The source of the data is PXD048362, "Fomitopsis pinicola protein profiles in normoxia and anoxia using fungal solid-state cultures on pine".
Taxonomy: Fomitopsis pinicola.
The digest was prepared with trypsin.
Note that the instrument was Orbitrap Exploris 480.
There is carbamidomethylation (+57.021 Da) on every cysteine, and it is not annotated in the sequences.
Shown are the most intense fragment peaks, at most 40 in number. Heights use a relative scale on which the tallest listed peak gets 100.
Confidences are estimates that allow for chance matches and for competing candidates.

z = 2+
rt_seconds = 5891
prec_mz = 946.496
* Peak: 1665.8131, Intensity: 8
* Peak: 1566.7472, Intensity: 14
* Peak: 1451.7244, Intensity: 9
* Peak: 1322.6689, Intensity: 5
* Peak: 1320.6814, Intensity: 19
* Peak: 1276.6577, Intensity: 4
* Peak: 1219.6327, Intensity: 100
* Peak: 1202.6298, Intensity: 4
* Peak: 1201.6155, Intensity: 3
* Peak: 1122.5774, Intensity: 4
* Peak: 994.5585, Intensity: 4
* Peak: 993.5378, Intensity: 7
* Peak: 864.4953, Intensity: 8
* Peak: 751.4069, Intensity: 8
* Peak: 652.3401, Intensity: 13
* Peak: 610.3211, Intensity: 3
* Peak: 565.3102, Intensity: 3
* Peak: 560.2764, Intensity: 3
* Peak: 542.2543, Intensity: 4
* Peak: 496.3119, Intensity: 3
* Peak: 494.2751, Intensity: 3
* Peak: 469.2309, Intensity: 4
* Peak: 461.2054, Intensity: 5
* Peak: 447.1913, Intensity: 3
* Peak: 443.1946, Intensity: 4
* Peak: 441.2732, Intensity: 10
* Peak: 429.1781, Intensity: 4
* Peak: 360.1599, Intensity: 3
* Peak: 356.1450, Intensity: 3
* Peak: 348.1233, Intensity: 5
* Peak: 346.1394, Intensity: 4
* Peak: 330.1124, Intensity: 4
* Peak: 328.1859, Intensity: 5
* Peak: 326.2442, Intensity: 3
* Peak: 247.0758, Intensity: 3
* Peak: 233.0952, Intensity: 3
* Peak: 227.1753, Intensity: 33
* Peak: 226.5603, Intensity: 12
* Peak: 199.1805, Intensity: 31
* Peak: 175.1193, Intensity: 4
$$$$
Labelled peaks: 175.12 y1 +R | 494.28 y4 +TAF | 565.31 y5 +A | 652.34 y6 +S | 751.41 y7 +V | 864.50 y8 +L | 993.54 y9 +E | 1122.58 y10 +E | 1219.63 y11 +P | 610.32 y11²⁺ | 1320.68 y12 +T | 1451.72 y13 +M | 1566.75 y14 +D | 1665.81 y15 +V | 227.18 b2 +LI | 326.24 b3 +V | 441.27 b4 +D | 1201.62 y11-H2O | 199.18 a2 | 233.10 internal MT | 247.08 internal DM | 328.19 internal IVD | 330.11 internal DMT-H2O | 348.12 internal DMT | 356.15 internal PEE | 447.19 internal VDMT | 469.23 internal PEEL
Likeliest peptide: LIVDMTPEELVSATAFR, probability 0.98
Modified residues: none | Calculated monoisotopic mass: 1890.9761 Da | Share of listed intensity explained: 84% | Cleavages seen: 13 of 16 | Protein match: L-fuconate dehydratase (FOMPIDRAFT_1056027, S8DII5) | Measured neutral mass: 1890.977 Da | Residues whose order the peaks leave open: T14-F16